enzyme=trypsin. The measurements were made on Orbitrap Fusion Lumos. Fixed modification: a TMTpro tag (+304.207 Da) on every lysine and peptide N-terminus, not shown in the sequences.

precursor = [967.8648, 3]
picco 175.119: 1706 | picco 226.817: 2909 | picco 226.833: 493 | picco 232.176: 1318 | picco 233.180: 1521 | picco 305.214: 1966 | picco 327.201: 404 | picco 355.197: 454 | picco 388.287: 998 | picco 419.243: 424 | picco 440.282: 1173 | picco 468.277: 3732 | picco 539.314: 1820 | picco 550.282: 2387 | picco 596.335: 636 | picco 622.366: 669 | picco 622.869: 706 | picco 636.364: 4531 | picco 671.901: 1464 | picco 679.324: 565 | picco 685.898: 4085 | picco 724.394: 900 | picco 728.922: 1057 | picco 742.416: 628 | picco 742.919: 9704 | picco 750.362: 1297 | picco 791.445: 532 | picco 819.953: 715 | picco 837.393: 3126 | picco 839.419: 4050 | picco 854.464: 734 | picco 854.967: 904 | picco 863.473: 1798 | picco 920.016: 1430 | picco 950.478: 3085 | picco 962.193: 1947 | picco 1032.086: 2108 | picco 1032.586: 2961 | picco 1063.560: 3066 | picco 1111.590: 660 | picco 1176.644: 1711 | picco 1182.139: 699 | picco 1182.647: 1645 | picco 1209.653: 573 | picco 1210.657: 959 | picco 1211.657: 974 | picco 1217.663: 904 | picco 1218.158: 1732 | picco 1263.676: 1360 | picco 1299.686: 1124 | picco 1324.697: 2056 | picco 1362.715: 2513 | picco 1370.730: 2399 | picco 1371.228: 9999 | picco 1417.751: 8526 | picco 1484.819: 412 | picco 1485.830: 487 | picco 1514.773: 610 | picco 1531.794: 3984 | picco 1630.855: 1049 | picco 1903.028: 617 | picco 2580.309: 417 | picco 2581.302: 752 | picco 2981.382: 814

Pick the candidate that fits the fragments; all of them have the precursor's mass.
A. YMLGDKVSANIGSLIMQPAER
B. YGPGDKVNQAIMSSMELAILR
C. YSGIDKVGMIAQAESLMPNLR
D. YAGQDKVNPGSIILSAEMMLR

Best fit: D
b and y ions matched to peaks: 3 for A, 5 for B, 3 for C and 29 for D.

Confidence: 0.99
Fragment ions: 175.119 (y1), 419.243 (y3), 550.282 (y4), 679.324 (y5), 750.362 (y6), 837.393 (y7), 950.478 (y8), 1063.560 (y9), 1176.644 (y10), 1263.676 (y11), 1417.751 (y13), 1531.794 (y14), 1630.855 (y15), 1032.086 (y16++), 1182.139 (y19++), 1217.663 (y20++), 468.277 (b1), 539.314 (b2), 596.335 (b3), 724.394 (b4), 839.419 (b5), 636.364 (b6++), 685.898 (b7++), 1484.819 (b8), 742.919 (b8++), 791.445 (b9++), 819.953 (b10++), 863.473 (b11++), 920.016 (b12++), 1514.773 (y14-NH3), 854.464 (b11-H2O++), 854.967 (b11-NH3++), 440.282 (a1), 962.193 (parent-NH3+++), 355.197 (int PGSI), 305.214 (intact tag), 1032.586 (y16++ isotope), 1182.647 (y19++ isotope), 1218.158 (y20++ isotope), 1485.830 (b8 isotope)